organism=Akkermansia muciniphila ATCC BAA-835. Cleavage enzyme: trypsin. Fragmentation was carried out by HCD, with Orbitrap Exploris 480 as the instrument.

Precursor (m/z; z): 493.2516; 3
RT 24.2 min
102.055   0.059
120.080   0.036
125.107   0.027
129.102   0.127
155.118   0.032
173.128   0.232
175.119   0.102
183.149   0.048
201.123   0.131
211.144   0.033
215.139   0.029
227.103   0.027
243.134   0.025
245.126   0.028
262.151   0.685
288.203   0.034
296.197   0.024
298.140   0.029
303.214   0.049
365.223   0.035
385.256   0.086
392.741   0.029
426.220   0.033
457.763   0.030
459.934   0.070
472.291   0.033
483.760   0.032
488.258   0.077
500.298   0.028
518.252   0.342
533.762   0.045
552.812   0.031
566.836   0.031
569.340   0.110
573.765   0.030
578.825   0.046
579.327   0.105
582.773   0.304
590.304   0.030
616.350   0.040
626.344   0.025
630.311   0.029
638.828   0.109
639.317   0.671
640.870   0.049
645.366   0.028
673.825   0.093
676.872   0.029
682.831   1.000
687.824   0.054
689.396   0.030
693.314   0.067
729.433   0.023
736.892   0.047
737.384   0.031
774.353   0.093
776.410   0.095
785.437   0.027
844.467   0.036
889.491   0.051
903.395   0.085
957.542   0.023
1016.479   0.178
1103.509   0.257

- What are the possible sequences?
  LSLEWRGTTGDSR - high

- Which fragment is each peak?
  682.831 → y12++
262.151 → y2+
639.317 → y11++
518.252 → y9++
582.773 → y10++
173.128 → a2+
201.123 → b2+
175.119 → y1+
673.825 → y12-H2O++
693.314 → y7+
102.055 → Imm-E
573.765 → y10-H2O++
215.139 → internal-LE-CO
630.311 → y11-H2O++
245.126 → y2-NH3+
785.437 → b6+
243.134 → internal-LE
296.197 → b3-H2O+